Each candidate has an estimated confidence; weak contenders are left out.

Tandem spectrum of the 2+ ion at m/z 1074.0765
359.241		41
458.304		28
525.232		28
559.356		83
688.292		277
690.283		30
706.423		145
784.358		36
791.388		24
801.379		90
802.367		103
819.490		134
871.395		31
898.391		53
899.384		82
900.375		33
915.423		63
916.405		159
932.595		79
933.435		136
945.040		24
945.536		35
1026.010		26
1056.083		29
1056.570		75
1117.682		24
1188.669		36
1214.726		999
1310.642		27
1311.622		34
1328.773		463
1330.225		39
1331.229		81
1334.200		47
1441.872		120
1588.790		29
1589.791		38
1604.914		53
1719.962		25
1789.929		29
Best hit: EEGLNYLNPGQILFTVLAR
Probability: 99%
Runners-up: none in contention
Modifications: none; Molecular formula: C98H155N25O29; Calculated mass: 2146.1423 Da; Error: -1.8 ppm; Explained intensity: 79%; Bonds covered: 11 of 18; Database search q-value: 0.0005; Stretches of unproven order: G3-N5, G10-Q11, L17-R19
Assigned peaks:
- 359.241: y3
- 458.304: y4
- 559.356: y5
- 706.423: y6
- 932.595: y8
- 1117.682: y10
- 1214.726: y11
- 1328.773: y12
- 1441.872: y13
- 1604.914: y14
- 945.040: y17^2
- 933.435: b8
- 1588.790: b14
- 525.232: b5-H2O
- 688.292: b6-H2O
- 801.379: b7-H2O
- 802.367: b7-NH3
- 915.423: b8-H2O
- 916.405: b8-NH3
- 1310.642: b12-H2O
- 1311.622: b12-NH3
- 945.536: y17^2 isotope
- 1589.791: b14 isotope

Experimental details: Sample details: organism: acid mine drainage microbial community; material: biofilm; time: time point 0; setting: laboratory bioreactor, 40 °C, aerobic. Protein digestion was performed with trypsin. Fragmentation was carried out by CID, with LTQ Orbitrap Velos as the instrument.